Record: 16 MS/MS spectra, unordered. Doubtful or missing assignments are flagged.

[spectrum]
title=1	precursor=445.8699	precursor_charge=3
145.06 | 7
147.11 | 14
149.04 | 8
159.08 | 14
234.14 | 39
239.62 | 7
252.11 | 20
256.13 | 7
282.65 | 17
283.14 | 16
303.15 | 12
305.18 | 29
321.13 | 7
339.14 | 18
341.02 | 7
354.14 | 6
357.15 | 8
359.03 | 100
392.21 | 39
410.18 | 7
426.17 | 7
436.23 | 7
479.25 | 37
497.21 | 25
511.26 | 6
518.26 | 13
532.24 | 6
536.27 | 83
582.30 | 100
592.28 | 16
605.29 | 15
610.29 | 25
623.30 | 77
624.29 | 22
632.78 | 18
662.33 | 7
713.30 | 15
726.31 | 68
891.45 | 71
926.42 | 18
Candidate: ASNHSLCSGSSASK
Probability: 99%
PTMs: none; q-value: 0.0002; Protein: Serine/threonine-protein kinase/endoribonuclease IRE1 (ERN1, O75460); Residues: 532-545; Order taken from the database: G9-S10
Peak identities: int SG 145.06, y1 147.11, b2 159.08, y2 234.14, int NH 252.11, y7-H2O++ 303.15, y3 305.18, int SNH-H2O 321.13, int SNH 339.14, b7++ 357.15, y4 392.21, b4 410.18, int SNHS 426.17, b5 497.21, y6-H2O 518.26, y11++ 532.24, y6 536.27, a6 582.30, b6-H2O 592.28, y7-H2O 605.29, b6 610.29, y7 623.30, y13++ 632.78, b7 713.30, y8 726.31, y10 926.42

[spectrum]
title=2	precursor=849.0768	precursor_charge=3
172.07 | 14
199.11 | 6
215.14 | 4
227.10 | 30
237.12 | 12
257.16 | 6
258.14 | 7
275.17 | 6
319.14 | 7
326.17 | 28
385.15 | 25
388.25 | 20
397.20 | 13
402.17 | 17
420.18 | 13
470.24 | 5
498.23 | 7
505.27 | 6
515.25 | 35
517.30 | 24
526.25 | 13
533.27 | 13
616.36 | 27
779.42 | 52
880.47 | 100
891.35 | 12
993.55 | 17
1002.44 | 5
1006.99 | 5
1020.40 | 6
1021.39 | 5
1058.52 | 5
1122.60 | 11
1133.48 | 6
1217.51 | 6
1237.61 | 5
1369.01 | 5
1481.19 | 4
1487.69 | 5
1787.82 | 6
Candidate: GNFTLPEVAECFDEITYVELQK
Probability: 99%
PTMs: none; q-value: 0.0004; Protein: Heterogeneous nuclear ribonucleoprotein U (HNRNPU, Q00839); Residues: 638-659; Order taken from the database: G1-N2, P6-E10, C11-F12, Q21-K22
Peak identities: b2 172.07, int PE-CO 199.11, int TL 215.14, int PE 227.10, y2-H2O 257.16, y2-NH3 258.14, y2 275.17, b3 319.14, int PEV 326.17, y3 388.25, int PEVA 397.20, b4-H2O 402.17, b4 420.18, a5 505.27, b5-H2O 515.25, y4 517.30, int PEVAE 526.25, b5 533.27, y5 616.36, y6 779.42, y7 880.47, y8 993.55, b10 1058.52, y9 1122.60, y10 1237.61, y12 1487.69

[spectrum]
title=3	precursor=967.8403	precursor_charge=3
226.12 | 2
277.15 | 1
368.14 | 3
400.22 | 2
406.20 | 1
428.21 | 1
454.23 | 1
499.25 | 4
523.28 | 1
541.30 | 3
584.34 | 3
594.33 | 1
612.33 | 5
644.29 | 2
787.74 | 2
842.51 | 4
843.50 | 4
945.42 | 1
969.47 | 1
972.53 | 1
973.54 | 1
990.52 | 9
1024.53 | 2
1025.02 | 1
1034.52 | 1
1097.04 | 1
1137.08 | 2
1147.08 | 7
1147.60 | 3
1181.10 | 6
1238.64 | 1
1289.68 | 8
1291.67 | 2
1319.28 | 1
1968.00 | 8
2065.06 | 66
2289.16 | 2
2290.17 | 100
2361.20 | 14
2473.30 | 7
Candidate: GAEGILAPQPPPPQQHQERPGAAAIGSAR
Probability: 60%
Peak identities: int PQ 226.12, a5 400.22, b5 428.21, b6-H2O 523.28, b6 541.30, a7 584.34, b7 612.33, y22-NH3++ 1137.08, y23++ 1181.10, y19 1968.00, y20 2065.06, y22 2290.17, y23 2361.20

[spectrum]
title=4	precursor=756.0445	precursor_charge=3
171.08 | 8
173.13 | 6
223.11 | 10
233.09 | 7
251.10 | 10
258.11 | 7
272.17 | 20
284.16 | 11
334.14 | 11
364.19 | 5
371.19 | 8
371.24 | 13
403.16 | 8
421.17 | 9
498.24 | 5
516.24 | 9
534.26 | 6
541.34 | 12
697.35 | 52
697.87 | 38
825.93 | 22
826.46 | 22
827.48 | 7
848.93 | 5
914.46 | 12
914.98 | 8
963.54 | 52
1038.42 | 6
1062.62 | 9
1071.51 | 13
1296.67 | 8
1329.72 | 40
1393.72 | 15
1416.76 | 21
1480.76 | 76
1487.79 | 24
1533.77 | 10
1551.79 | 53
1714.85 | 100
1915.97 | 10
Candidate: YSTSLYASPSM[Oxidation]VHEGVAVVPR
Probability: 99%
PTMs: oxidation on M11; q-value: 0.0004; Protein: Serine/threonine-protein kinase/endoribonuclease IRE1 (ERN1, O75460); Residues: 289-309; Order taken from the database: Y1-S2, T3-L5, S10-V12, H13-V16, A17-V18, P20-R21
Peak identities: a2 223.11, b2-H2O 233.09, b2 251.10, y2 272.17, b3-H2O 334.14, int SLY 364.19, y3 371.24, b4-H2O 421.17, b5-H2O 534.26, y5 541.34, y16-H2O++ 848.93, y9 963.54, y12 1296.67, y13-CH4SO 1329.72, y13 1393.72, y14-CH4SO 1416.76, y14 1480.76, y15-CH4SO 1487.79, y15-H2O 1533.77, y15 1551.79, y16 1714.85

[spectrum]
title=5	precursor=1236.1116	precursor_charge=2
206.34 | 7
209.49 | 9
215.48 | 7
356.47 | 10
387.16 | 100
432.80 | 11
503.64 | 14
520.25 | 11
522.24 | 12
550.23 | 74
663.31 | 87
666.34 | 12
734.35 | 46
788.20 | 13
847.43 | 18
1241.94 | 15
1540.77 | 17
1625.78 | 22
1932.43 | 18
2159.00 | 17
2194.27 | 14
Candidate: [Gln->pyro-Glu]-QFQYIAIELCAATLQEYVEQK
Probability: 90%
PTMs: cyclisation to pyroglutamate on the N-terminus; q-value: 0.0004; Protein: Serine/threonine-protein kinase/endoribonuclease IRE1 (ERN1, O75460); Residues: 636-656; Order taken from the database: Q1-Q3, E8-E16, Y17-K21
Peak identities: b3 387.16, b4 550.23, b5 663.31, y5 666.34, b6 734.35, b7 847.43

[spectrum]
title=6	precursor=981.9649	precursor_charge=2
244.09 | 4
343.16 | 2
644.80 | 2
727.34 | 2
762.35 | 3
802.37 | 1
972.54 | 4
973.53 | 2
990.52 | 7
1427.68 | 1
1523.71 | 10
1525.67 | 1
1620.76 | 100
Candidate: ENVPPGPEVCITHQEGEK
Probability: 60%
Peak identities: b2 244.09, b3 343.16, y6 727.34, y14++ 762.35, b8-H2O 802.37, y14 1523.71, y15 1620.76

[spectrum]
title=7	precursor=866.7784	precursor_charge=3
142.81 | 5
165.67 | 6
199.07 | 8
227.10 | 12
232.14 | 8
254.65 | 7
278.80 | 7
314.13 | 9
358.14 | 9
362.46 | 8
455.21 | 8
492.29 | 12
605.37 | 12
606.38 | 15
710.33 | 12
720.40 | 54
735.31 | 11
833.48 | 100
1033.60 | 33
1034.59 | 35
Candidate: GDPESPRPPALDDAFSILDLFLGR
Probability: 90%
PTMs: none; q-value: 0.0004; Protein: HCLS1-associated protein X-1 (HAX1, O00165); Residues: 251-274; Order taken from the database: G1-F15, S16-I17, F21-L22, G23-R24
Peak identities: int PE 227.10, y2 232.14, int PES 314.13, y4 492.29, y5 605.37, y6 720.40, y7 833.48, y9 1033.60

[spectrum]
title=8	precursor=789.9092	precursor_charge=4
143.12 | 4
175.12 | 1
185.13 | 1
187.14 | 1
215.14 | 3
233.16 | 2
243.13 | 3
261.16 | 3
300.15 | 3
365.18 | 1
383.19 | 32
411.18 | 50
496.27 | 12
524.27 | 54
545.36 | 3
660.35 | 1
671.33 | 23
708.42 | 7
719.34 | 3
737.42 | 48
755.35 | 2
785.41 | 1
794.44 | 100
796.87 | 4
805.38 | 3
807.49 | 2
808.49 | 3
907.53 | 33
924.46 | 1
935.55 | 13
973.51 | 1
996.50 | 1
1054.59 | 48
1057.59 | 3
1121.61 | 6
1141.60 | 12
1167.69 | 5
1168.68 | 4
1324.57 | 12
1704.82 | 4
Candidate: LADLMEQHQEELATIEALDAGAVYTLALK
Probability: 90%
PTMs: none; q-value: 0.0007; Protein: Cytosolic 10-formyltetrahydrofolate dehydrogenase (ALDH1L1, O75891); Residues: 492-520; Order taken from the database: L1-A2, L4-E11, A13-T14, I15-L18, D19-A20, G21-A22, T25-K29
Peak identities: b2 185.13, b3 300.15, y5 545.36, y6 708.42, b12++ 719.34, precursor-H2O++++ 785.41, b14-NH3++ 796.87, b14++ 805.38, y7 807.49, y9 935.55, y11 1121.61, b11 1324.57, b15-H2O 1704.82

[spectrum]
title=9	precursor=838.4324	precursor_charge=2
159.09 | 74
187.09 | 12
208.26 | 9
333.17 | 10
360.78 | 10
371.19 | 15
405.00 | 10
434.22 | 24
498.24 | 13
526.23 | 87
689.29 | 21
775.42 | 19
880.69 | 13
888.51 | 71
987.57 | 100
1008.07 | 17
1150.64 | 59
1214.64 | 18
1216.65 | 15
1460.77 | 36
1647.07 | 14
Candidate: [Gln->pyro-Glu]-QDIWYVIDLLTGEK
Probability: 90%
PTMs: cyclisation to pyroglutamate on the N-terminus; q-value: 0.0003; Protein: Serine/threonine-protein kinase/endoribonuclease IRE1 (ERN1, O75460); Residues: 122-135; Order taken from the database: Q1-W4, D8-L10, G12-K14
Peak identities: imm. W 159.09, y3 333.17, y4 434.22, a4 498.24, b4 526.23, b5 689.29, y7 775.42, y8 888.51, y9 987.57, y10 1150.64

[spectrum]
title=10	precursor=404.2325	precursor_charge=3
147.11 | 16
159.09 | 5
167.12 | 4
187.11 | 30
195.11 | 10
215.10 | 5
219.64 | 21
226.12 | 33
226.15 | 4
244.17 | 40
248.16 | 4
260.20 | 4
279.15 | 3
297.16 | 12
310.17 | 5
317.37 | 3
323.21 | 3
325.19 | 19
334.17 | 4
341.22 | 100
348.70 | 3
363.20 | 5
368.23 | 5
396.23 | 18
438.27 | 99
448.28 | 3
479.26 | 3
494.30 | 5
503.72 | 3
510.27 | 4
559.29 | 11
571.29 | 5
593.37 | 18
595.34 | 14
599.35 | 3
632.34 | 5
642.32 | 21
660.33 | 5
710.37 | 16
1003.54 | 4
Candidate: APQVYTIPPPK
Probability: 99%
PTMs: none; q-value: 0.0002; Order taken from the database: A1-Q3
Peak identities: y1 147.11, int PP-CO 167.12, int PP 195.11, y4++ 219.64, int PQ 226.12, y2-H2O 226.15, y2 244.17, b3-H2O 279.15, b3 297.16, y3-H2O 323.21, int PQV 325.19, y3 341.22, a4 368.23, b4 396.23, y4 438.27, b5 559.29, a6 632.34, b6-H2O 642.32, b6 660.33

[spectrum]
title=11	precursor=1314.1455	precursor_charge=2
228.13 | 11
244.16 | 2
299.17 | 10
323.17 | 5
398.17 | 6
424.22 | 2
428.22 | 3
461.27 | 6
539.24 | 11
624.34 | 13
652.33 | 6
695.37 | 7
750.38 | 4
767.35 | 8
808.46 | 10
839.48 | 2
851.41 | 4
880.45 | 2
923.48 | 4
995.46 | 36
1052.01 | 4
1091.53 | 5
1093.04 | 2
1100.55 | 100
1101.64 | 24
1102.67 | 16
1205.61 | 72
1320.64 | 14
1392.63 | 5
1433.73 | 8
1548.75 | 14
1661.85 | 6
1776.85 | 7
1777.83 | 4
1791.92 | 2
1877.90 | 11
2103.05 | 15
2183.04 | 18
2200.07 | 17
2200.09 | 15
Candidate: VQAEPPQTDIDLDPNADLAYNSLK
Probability: 99%
PTMs: none; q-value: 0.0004; Protein: Unconventional myosin-Vb (MYO5B, Q9ULV0); Residues: 1178-1201; Order taken from the database: V1-Q2, P6-Q7, P14-A16, N21-K24
Peak identities: b2 228.13, b3 299.17, int PPQ 323.17, int DPNA 398.17, int PPQT 424.22, b4 428.22, y4 461.27, int PPQTD 539.24, y5 624.34, int PPQTDI 652.33, y6 695.37, b7 750.38, y7 808.46, b8 851.41, y8 923.48, y19++ 1052.01, y10-NH3 1091.53, y20++ 1100.55, y11 1205.61, y12 1320.64, y13 1433.73, y14 1548.75, y15 1661.85, y16 1776.85, y17 1877.90, y19 2103.05, y20-NH3 2183.04, y20 2200.09

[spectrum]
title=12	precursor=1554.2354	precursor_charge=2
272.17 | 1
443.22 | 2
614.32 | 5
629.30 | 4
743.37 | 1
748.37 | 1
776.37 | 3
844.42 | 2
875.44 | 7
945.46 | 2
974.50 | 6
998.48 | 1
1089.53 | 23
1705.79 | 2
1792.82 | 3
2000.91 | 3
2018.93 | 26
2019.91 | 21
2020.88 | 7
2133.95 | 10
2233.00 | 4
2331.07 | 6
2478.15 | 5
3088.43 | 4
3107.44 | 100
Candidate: KQDAWFVVDPESGETQMTLTTEGPSTPR
Probability: 90%
PTMs: none; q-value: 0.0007; Protein: Serine/threonine-protein kinase/endoribonuclease IRE2 (ERN2, Q76MJ5); Residues: 129-156; Order taken from the database: K1-A4, P10-E11, G13-L19, G23-T26, P27-R28
Peak identities: y2 272.17, b4 443.22, y6 614.32, b5 629.30, y7 743.37, a6 748.37, b6 776.37, y8 844.42, b7 875.44, y9 945.46, b8 974.50, b9 1089.53, y16 1705.79, y17 1792.82, y19-H2O 2000.91, y19 2018.93, y20 2133.95, y21 2233.00, precursor 3107.44

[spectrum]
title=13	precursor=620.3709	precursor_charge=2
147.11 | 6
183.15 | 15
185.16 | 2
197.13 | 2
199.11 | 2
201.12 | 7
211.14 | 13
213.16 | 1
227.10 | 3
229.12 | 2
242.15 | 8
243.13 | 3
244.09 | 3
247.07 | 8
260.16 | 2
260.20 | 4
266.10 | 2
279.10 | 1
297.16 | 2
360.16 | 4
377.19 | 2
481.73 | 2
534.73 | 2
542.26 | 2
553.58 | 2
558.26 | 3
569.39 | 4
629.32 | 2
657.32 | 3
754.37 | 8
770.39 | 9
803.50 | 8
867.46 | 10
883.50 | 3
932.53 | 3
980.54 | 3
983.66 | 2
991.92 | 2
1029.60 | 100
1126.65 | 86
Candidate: LPPEFSPVIIK
Probability: 99%
PTMs: none; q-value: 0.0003; Protein: Constitutive coactivator of PPAR-gamma-like protein 1 (FAM120A, Q9NZB2); Residues: 633-643; Order taken from the database: F5-S6, P7-V8
Peak identities: y1 147.11, a2 183.15, int VI-CO 185.16, int PV 197.13, int PE-CO 199.11, b2 211.14, int VI 213.16, int PE 227.10, y2 260.20, int PPEFS 558.26, y5 569.39, int PEFSPV 657.32, y7 803.50, b8 867.46, y8 932.53, b9 980.54, y9 1029.60, y10 1126.65

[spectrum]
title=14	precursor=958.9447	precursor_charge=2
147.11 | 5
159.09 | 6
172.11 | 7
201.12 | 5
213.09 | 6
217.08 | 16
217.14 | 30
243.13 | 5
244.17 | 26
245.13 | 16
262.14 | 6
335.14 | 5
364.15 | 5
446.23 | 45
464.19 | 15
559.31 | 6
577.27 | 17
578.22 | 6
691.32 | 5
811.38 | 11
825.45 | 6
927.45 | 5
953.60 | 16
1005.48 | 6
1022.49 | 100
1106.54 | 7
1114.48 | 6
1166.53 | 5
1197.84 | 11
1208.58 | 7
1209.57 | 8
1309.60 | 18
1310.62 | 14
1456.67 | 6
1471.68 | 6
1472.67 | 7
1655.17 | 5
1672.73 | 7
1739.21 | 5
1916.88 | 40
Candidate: MISEFTWPNHDLPSDK
Probability: 99%
PTMs: none; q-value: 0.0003; Protein: Unconventional myosin-Id (MYO1D, O94832); Residues: 641-656; Order taken from the database: M1-I2, S3-E4, P8-N9, H10-D11, P13-S14
Peak identities: y1 147.11, imm. W 159.09, int IS 201.12, int SE 217.08, a2 217.14, b2 245.13, y2 262.14, int SEF 364.15, y4 446.23, int PNHD 464.19, y5 559.31, int PNHDL 577.27, b6-H2O 691.32, y7 811.38, y9-NH3 1005.48, y9 1022.49, y10 1208.58, y11 1309.60, y12 1456.67, b12 1471.68, y14 1672.73, precursor 1916.88

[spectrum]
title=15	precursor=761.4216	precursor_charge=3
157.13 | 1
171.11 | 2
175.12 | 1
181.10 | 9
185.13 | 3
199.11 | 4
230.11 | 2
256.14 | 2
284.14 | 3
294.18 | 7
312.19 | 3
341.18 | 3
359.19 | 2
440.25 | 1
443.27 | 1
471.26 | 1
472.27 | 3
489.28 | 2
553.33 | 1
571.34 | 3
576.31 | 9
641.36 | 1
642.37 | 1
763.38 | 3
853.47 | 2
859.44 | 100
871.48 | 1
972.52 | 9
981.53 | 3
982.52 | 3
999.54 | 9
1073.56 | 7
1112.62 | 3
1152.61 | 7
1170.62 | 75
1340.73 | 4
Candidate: IASSIVAQTAGIPTLPWSGSGLR
Probability: 99%
PTMs: none; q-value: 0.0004; Protein: Acetyl-CoA carboxylase 1 (ACACA, Q13085); Residues: 244-266; Order taken from the database: I1-A2, A7-T9, P16-W17, G19-L22
Peak identities: a2 157.13, int VA 171.11, y1 175.12, int PT-H2O 181.10, b2 185.13, int PT 199.11, int QT 230.11, int PW-CO 256.14, int PW 284.14, int IPT-H2O 294.18, int IPT 312.19, b4-H2O 341.18, b4 359.19, b5 472.27, y5 489.28, b6-H2O 553.33, b6 571.34, y6 576.31, b9-H2O 853.47, y8 859.44, b9 871.48, y9 972.52, b11-H2O 981.53, b11-NH3 982.52, b11 999.54, y10 1073.56, b12 1112.62, y11-H2O 1152.61, y11 1170.62, y13 1340.73

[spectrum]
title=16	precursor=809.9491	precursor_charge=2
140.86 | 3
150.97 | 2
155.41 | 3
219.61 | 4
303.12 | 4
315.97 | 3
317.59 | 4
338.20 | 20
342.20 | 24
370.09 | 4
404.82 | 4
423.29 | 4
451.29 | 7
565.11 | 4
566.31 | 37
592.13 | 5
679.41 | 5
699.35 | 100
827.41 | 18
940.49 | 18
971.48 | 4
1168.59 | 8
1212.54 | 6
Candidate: [Gln->pyro-Glu]-QLLLDILQPQQNGR
Probability: 90%
PTMs: cyclisation to pyroglutamate on the N-terminus; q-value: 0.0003; Protein: Phosphorylase b kinase regulatory subunit beta (PHKB, Q93100); Residues: 909-922; Order taken from the database: Q1-L3, P9-R14
Peak identities: b3 338.20, int LLD 342.20, b4 451.29, b5 566.31, b6 679.41, y6 699.35, y7 827.41, y8 940.49, y10 1168.59

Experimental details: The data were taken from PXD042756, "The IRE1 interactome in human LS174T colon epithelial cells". The sample was obtained from Homo sapiens. Proteolysis was carried out with trypsin. Measurements were performed with Q Exactive as the instrument. Fragments with a clear isotope pattern were recalculated as singly charged ions.